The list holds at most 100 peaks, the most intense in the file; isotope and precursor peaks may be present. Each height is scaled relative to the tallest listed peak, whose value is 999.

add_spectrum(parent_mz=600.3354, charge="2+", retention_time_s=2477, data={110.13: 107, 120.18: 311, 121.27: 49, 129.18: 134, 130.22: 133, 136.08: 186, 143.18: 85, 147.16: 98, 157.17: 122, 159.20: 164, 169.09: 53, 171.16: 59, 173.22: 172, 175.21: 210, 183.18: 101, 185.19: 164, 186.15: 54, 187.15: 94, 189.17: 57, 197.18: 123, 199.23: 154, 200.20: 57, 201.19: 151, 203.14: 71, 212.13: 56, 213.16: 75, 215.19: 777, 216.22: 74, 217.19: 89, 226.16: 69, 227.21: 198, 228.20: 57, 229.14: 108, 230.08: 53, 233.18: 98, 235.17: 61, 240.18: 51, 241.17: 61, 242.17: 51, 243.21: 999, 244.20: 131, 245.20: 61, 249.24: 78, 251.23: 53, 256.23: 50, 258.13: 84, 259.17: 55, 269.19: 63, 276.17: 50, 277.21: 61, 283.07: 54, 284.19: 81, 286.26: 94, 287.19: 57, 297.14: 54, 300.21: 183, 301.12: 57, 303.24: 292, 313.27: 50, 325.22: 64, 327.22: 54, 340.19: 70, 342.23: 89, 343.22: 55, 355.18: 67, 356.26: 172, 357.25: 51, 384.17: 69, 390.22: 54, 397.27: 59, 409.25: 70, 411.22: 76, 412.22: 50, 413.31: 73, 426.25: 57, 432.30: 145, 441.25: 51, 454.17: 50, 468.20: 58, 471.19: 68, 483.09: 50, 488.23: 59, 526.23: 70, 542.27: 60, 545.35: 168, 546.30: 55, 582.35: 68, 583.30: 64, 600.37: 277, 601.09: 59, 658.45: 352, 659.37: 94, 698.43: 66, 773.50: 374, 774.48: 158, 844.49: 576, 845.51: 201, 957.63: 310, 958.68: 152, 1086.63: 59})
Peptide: LEIADLIEQR
Conf.: 99%
Formula: C52H90N14O18 | Calculated monoisotopic mass: 1198.6558 Da | Error: +0.4 ppm | Intensity explained: 45% | Bond coverage: 9 of 9 | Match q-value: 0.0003 | Protein match: Golgi apparatus protein 1 isoform X1 (413732, A0A7M7R6P1) | Species: Apis mellifera | Observed mass: 1198.656 Da | Order not shown by the fragments: none
Annotated peaks:
157.17: y1-H2O
175.21: y1
215.19: a2
243.21: b2
286.26: y2-NH3
303.24: y2
356.26: b3
357.25: b3 13C
409.25: b4-H2O
432.30: y3
542.27: b5
545.35: y4
546.30: y4 13C
658.45: y5
659.37: y5 13C
773.50: y6
774.48: y6 13C
844.49: y7
845.51: y7 13C
957.63: y8
958.68: y8 13C
1086.63: y9

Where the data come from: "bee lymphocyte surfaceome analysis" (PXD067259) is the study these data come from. Sample from Apis mellifera. Sample details: material: hemocytes; extract: cell-surface tryptic shaving peptides. Enzymatic digestion was performed using trypsin. Acquired on Orbitrap Exploris 240 with HCD. Low-resolution MS/MS; allow 0.5 m/z on fragment masses.